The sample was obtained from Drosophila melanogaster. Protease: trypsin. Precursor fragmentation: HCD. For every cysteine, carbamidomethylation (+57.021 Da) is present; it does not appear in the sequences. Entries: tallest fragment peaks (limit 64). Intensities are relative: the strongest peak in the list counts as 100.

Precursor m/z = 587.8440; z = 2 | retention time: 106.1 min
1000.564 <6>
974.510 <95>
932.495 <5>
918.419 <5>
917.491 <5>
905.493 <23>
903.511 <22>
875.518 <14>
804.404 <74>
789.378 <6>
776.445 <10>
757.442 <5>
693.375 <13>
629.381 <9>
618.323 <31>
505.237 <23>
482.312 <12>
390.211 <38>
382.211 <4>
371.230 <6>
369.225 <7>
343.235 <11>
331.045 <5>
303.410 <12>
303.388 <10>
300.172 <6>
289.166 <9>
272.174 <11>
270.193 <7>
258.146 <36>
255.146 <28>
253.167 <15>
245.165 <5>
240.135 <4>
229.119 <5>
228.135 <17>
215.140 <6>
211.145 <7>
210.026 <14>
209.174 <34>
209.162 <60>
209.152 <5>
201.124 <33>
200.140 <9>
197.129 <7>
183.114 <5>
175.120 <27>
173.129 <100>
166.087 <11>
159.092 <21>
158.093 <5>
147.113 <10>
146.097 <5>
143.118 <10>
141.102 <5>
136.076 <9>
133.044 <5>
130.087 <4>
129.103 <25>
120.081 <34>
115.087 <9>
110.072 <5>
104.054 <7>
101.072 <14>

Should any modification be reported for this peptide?
No reportable modification.

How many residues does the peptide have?
Residue count: 9.

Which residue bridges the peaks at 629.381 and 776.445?
gap=147.064; residue=phenylalanine (F); residue mass=147.068

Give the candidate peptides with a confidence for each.
LREFFPLPR
Reliability: secure, 99%
Could also be: none

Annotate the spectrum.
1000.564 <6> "b8"
974.510 <95> "unknown"
932.495 <5> "unknown"
918.419 <5> "unknown"
917.491 <5> "unknown"
905.493 <23> "y7"
903.511 <22> "b7"
875.518 <14> "a7"
804.404 <74> "unknown"
789.378 <6> "unknown"
776.445 <10> "y6"
757.442 <5> "unknown"
693.375 <13> "b5"
629.381 <9> "y5"
618.323 <31> "unknown"
505.237 <23> "unknown"
482.312 <12> "y4"
390.211 <38> "unknown"
382.211 <4> "b3-NH3"
371.230 <6> "unknown"
369.225 <7> "unknown"
343.235 <11> "unknown"
331.045 <5> "unknown"
303.410 <12> "unknown"
303.388 <10> "unknown"
300.172 <6> "unknown"
289.166 <9> "unknown"
272.174 <11> "y2"
270.193 <7> "b2"
258.146 <36> "unknown"
255.146 <28> "y2-NH3"
253.167 <15> "b2-NH3"
245.165 <5> "unknown"
240.135 <4> "unknown"
229.119 <5> "unknown"
228.135 <17> "unknown"
215.140 <6> "unknown"
211.145 <7> "unknown"
210.026 <14> "unknown"
209.174 <34> "unknown"
209.162 <60> "unknown"
209.152 <5> "unknown"
201.124 <33> "unknown"
200.140 <9> "unknown"
197.129 <7> "unknown"
183.114 <5> "unknown"
175.120 <27> "y1"
173.129 <100> "unknown"
166.087 <11> "unknown"
159.092 <21> "unknown"
158.093 <5> "y1-NH3"
147.113 <10> "unknown"
146.097 <5> "unknown"
143.118 <10> "unknown"
141.102 <5> "unknown"
136.076 <9> "unknown"
133.044 <5> "unknown"
130.087 <4> "unknown"
129.103 <25> "unknown"
120.081 <34> "Imm-F"
115.087 <9> "unknown"
110.072 <5> "unknown"
104.054 <7> "unknown"
101.072 <14> "unknown"

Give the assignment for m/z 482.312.
The signal at m/z 482.312 is annotated y4: the last 4 residues (PLPR), charge 1+.

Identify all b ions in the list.
b2, b5, b7 and b8.